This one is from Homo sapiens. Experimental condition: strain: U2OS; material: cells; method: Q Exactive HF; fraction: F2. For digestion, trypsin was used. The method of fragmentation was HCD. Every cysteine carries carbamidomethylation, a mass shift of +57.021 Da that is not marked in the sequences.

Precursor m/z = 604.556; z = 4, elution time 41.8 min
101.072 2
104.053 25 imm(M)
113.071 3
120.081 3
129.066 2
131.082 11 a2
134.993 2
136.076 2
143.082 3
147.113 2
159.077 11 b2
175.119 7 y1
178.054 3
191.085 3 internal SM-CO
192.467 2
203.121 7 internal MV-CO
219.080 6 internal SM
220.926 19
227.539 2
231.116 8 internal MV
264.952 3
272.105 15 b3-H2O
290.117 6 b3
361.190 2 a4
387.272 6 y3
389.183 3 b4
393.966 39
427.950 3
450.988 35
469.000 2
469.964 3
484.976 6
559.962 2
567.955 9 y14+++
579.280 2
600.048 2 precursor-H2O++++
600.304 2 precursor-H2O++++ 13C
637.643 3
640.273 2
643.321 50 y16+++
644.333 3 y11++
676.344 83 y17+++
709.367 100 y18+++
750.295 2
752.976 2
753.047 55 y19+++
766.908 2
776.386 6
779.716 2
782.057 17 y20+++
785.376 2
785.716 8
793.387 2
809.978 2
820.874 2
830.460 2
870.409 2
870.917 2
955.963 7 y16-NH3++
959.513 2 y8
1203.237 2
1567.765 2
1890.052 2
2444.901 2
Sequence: ASMVVPEEREGRDETNLDLVR
Assignment confidence: 99%
Calculated mass: 2414.1860 Da
Explained intensity: 70%
Organism: Homo sapiens
Observed mass: 2414.195 Da
Residues the ladder does not order: P6-E7, E8-E10, G11-D13, E14-D18, L19-V20